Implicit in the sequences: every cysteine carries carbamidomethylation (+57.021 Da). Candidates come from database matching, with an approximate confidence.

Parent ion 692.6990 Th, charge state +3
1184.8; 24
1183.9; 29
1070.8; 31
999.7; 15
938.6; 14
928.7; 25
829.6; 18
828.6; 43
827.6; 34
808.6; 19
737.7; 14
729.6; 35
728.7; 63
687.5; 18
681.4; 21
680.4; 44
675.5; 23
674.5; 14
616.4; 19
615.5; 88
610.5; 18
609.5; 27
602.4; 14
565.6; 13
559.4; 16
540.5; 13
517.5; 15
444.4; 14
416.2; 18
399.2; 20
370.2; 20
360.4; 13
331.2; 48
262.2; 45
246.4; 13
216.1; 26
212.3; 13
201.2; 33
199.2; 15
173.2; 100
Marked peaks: 246.4 [y2], 615.5 [y6], 728.7 [y7], 827.6 [y8], 928.7 [y9], 999.7 [y10], 680.4 [y14^2], 216.1 [b2], 331.2 [b3], 444.4 [b4], 602.4 [b6], 540.5 [y5-18], 199.2 [b2-17], 416.2 [a4], 616.4 [y6 iso1], 729.6 [y7 iso1]
First choice: TNDITGDGTTTATVLGQAIVK (prob. 99%)
Mods: none
Theoretical neutral mass: 2075.0746 Da
Precursor error: +0.3 ppm
Neutral mass: 2075.075 Da
Order not fixed by the main ion series: T1-N2, T5-G6, G8-T11, G16-I19, V20-K21

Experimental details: Proteins were subjected to digestion with trypsin. Peptides were fragmented with HCD. The fragment scans are low resolution (about ±0.5 m/z).